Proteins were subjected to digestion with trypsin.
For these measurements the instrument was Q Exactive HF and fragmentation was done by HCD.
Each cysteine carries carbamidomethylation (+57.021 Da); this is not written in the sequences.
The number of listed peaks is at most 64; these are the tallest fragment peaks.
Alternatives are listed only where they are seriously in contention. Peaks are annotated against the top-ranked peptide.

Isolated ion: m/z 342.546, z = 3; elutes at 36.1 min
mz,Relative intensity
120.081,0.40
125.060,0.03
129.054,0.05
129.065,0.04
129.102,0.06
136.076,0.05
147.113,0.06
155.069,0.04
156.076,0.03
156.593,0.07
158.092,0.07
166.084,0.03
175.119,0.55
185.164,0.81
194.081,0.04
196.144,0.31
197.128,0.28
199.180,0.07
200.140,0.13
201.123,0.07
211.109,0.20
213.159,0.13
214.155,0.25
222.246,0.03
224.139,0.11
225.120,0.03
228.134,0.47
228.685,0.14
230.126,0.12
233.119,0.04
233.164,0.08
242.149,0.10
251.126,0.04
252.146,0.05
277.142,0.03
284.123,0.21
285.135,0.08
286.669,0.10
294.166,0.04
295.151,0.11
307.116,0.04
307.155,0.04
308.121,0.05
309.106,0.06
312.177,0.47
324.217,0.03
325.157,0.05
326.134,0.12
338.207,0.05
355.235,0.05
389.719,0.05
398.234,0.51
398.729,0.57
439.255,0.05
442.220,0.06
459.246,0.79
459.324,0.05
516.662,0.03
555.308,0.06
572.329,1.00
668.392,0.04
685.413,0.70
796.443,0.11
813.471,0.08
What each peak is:
- y1 +R, 175.119
- y2 +H, 312.177
- y2++, 156.593
- y3 +F, 459.246
- y3++, 230.126
- y4 +I, 572.329
- y4++, 286.669
- y5 +I, 685.413
- b2 +QV, 228.134
- y1-NH3, 158.092
- y2-H2O, 294.166
- y2-NH3, 295.151
- y3-NH3, 442.220
- y4-NH3, 555.308
- y5-NH3, 668.392
- b2-NH3, 211.109
- a2, 200.140
- int. VL-CO, 185.164
- int. VL, 213.159
- int. FH, 285.135
- immonium F, 120.081
What it could be:
* QVLIIFHR: possible, 55%
* LVQLLFHR: unlikely, 30%
Different peptides fit this precursor.
Observed mass: 1024.616 Da